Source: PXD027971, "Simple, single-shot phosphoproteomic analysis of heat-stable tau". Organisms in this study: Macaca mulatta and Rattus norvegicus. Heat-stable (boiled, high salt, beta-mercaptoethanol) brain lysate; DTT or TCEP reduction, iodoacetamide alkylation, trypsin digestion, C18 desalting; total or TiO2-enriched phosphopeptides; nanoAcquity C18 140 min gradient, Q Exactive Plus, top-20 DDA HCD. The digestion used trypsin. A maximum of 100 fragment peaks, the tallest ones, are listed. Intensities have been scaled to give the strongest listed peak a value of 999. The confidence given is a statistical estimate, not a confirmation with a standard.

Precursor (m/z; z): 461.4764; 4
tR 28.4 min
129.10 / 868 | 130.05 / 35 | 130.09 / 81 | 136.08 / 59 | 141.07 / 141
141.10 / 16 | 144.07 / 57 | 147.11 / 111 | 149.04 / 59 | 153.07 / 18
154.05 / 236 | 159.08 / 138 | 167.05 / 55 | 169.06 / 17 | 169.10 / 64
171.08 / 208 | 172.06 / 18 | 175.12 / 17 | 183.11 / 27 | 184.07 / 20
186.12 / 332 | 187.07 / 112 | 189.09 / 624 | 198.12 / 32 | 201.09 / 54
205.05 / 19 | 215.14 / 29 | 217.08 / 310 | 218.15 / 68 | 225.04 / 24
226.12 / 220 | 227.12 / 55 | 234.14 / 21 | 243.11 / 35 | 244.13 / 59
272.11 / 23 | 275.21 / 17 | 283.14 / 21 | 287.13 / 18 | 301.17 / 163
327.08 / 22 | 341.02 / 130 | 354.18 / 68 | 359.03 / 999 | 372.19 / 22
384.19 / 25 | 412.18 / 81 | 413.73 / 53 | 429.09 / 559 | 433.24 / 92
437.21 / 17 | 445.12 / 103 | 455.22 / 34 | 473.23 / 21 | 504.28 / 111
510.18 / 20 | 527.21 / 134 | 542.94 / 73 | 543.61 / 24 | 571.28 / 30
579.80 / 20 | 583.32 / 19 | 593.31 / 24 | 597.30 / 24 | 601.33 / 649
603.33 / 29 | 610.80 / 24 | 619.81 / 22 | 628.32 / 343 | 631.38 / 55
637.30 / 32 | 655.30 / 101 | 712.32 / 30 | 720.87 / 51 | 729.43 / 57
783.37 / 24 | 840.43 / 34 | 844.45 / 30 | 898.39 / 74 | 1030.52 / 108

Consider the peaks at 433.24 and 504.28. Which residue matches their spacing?
Spacing 71.04 -> alanine (A), residue mass 71.04.

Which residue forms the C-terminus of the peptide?
Lysine, K.

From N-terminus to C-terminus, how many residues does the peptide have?
18 amino acid residues.

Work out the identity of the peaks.
y1-H2O (129.10), y1-NH3 (130.09), y1 (147.11), a2 (189.09), b2 (217.08), y2 (218.15), y5-NH3²⁺ (244.13), PQG internal (283.14), ASQ internal (287.13), y6²⁺ (301.17), PASQ internal (384.19), PQGE internal (412.18), y4 (433.24), PASQA internal (455.22), y5 (504.28), PQGED internal (527.21), y16³⁺ (542.94), y11-NH3²⁺ (571.28), y6-H2O (583.32), y6 (601.33), y12²⁺ (628.32), PQGEDK internal (655.30), y14²⁺ (720.87), y7 (729.43), y8 (844.45), y10 (1030.52)

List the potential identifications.
SEGEGKPQGEDKPASQAK (0.99)

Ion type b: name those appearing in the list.
b2.